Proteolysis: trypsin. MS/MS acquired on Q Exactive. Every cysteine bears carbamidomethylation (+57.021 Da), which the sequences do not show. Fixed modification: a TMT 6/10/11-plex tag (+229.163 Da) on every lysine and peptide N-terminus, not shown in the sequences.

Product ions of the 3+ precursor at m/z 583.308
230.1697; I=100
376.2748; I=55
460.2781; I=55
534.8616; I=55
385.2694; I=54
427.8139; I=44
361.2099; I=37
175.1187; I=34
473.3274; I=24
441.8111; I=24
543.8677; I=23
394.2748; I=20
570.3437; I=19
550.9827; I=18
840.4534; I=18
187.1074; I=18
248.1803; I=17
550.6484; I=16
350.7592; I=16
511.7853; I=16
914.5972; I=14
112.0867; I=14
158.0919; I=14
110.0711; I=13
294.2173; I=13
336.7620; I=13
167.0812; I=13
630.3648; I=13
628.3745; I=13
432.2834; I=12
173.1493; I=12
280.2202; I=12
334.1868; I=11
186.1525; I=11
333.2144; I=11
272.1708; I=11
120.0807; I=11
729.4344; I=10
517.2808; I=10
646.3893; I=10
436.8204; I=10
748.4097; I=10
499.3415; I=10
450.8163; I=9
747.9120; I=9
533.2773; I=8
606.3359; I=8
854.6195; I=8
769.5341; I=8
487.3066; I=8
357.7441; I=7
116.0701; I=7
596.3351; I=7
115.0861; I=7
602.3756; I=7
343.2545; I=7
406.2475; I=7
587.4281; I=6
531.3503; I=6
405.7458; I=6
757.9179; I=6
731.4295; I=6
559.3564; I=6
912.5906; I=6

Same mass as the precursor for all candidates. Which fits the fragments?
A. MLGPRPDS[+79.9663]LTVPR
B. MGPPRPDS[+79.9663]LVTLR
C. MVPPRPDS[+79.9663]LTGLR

C

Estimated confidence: 90%
Could also be: MVPPRPDSLT[+79.9663]GLR (5%)
Assignments under the best match: 175.1187 is y1+, 559.3564 is y5+, 361.2099 is b1+, 460.2781 is b2+, 405.7458 is b5++, 511.7853 is b7++, 158.0919 is y1-NH3+, 628.3745 is y6-H3PO4+, 840.4534 is y8-H3PO4+, 333.2144 is a1+, 432.2834 is a2+, 550.6484 is parent-H3PO4+++, 112.0867 is immonium R-NH3, 230.1697 is tag ion, 406.2475 is b5++ iso1, 550.9827 is parent-H3PO4+++ iso1